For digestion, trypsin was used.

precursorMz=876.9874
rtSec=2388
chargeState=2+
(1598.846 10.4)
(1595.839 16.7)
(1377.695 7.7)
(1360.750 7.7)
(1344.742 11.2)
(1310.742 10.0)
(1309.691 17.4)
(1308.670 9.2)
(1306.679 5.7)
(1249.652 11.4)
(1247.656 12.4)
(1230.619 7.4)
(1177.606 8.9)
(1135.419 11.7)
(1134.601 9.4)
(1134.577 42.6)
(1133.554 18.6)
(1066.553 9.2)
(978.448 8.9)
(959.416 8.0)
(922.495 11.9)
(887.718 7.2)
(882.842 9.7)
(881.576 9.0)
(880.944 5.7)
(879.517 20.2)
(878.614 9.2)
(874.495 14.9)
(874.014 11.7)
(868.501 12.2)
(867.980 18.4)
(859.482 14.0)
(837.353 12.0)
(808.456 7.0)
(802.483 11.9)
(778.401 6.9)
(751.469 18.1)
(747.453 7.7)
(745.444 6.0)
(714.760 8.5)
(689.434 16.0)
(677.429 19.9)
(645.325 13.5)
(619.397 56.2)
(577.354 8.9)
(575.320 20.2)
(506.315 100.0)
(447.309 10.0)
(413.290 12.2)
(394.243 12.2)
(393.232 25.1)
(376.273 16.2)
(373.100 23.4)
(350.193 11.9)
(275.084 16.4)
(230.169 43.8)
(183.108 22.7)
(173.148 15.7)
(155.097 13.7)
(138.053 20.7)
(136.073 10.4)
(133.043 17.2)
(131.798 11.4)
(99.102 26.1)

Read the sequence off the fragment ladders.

A neutral mass of 1751.960 Da follows from the precursor at m/z 876.9874 with charge 2+.

y series, read from the C-terminus, beginning at water plus a proton (19.018):
y1 376.273: +357.255 = K(+229.16)
y2 447.309: +71.036 = A
y4 689.434: +242.125 = tentatively E + L/I, order unknown
y? 1134.577: +445.143 = a gap (residues unknown)
y? 1247.656: +113.079 = L/I
y? 1360.750: +113.094 = L/I
End of the y ladder to MH+: 392.22 = Y with the terminal +229.16

b ions in order from the N-terminus, measured from a proton (1.007):
b1 393.232: +392.225 = Y with the terminal +229.16
b2 506.315: +113.083 = L/I
b3 619.397: +113.082 = L/I
b? 1177.606: +558.209 = a gap (residues unknown)
b? 1377.695: +200.089 = tentatively A + E, order unknown
Difference between MH+ less water and the last b ion: 357.26 = K(+229.16)

Across the two ladders, b 1177.606 to the complement of y 689.434: 113.07 = L/I
Across the two ladders, b 1177.606 to the complement of y 447.309: 129.06 = E

Together the steps give (+229.16)-YLL<445.143>LEAK(+229.16), with each open stretch written as its mass. Mass does not tell L from I, so L stands for either.

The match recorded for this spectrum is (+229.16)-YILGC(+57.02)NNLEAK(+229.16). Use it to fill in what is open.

The gap of 445.143 is GC(+57.02)NN, calculated 445.138.
The whole peptide comes to 1751.965 Da, against 1751.960 measured.

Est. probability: 99%
Ions assigned:
m/z 133.043: imm C(cam)
m/z 136.073: imm Y
m/z 230.169: whole tag
m/z 376.273: y1
m/z 393.232: b1
m/z 447.309: y2
m/z 506.315: b2
m/z 619.397: b3
m/z 689.434: y4
m/z 867.980: precursor-H2O²⁺
m/z 1134.577: y8
m/z 1177.606: b8
m/z 1230.619: y9-NH3
m/z 1247.656: y9
m/z 1360.750: y10
m/z 1377.695: b10